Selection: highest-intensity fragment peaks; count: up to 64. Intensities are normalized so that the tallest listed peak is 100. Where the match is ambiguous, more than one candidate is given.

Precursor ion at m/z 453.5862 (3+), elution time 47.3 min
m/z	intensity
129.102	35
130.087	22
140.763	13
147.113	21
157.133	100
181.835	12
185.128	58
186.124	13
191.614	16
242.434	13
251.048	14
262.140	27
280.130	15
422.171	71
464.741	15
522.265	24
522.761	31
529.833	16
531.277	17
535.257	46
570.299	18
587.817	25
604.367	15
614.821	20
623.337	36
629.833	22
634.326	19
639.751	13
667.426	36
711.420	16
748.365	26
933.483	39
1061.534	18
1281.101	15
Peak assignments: 147.11: y1 +K, 262.14: y2 +D, 422.17: y3 +C(+57.02), 535.26: y4 +I, 634.33: y5 +V, 748.37: y6 +N, 933.48: y7 +K(+57.02), 1061.53: y8 +Q, 531.28: y8^2+, 587.82: y9^2+ +L, 623.34: y10^2+ +A, 185.13: b2 +LA, 129.10: y1-H2O, 130.09: y1-NH3, 522.27: y8-H2O^2+, 522.76: y8-NH3^2+, 614.82: y10-NH3^2+, 157.13: a2
Best candidate: LALQK(+57.02)NVIC(+57.02)DK [very likely, 90%]
Elemental formula: C58H103N17O18S | Share of listed intensity explained: 71% | Bonds covered: 10 of 10 | Taxon: Trichoplusia ni | Observed mass: 1357.737 Da | Order not shown by the fragments: none

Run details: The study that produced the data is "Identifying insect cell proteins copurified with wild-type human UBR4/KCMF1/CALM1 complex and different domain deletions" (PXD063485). The sample was taken from Trichoplusia ni. The sample: strain: High Five cells; material: purified recombinant human UBR4/KCMF1/CALM1 complex with copurified insect proteins; extract: HisTrap affinity and size-exclusion purification. Digestion enzyme: trypsin. Fragmentation by HCD; spectra measured on Orbitrap Exploris 480.